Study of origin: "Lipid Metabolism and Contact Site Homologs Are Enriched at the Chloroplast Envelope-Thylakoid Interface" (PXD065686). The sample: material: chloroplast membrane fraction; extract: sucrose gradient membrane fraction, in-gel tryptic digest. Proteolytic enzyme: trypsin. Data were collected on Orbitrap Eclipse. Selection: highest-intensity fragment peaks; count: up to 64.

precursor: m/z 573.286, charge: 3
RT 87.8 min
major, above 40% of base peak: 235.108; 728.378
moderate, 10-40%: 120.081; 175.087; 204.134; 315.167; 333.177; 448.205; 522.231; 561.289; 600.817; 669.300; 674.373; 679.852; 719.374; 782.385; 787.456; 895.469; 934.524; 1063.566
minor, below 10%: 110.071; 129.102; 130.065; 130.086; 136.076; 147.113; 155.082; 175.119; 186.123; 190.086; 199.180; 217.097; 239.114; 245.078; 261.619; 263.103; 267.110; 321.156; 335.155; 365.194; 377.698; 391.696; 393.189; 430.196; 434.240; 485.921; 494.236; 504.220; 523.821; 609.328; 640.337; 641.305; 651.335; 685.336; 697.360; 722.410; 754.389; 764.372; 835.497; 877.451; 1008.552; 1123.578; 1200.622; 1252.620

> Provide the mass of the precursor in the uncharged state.
1716.836 Da [(m/z − 1.00728) × 3].

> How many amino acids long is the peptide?
The peptide is 15 residues long.

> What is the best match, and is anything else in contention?
DFPGTHEFLLLDEGK
Conf.: firm

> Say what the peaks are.
110.071 is imm. H; 120.081 is imm. F; 129.102 is y(1)-H2O; 130.086 is y(1)-NH3; 147.113 is y(1); 155.082 is internal PG; 186.123 is y(2)-H2O; 204.134 is y(2); 235.108 is a(2); 239.114 is internal TH; 245.078 is internal DE; 263.103 is b(2); 267.110 is internal HE; 315.167 is y(3)-H2O; 333.177 is y(3); 393.189 is internal PGTH; 430.196 is y(4)-H2O; 448.205 is y(4); 485.921 is y(13)+++; 522.231 is internal PGTHE; 561.289 is y(5); 600.817 is y(10)++; 651.335 is y(11)++; 669.300 is internal PGTHEF; 674.373 is y(6); 679.852 is y(12)++; 719.374 is y(13)-H2O++; 728.378 is y(13)++; 787.456 is y(7); 934.524 is y(8); 1063.566 is y(9); 1200.622 is y(10)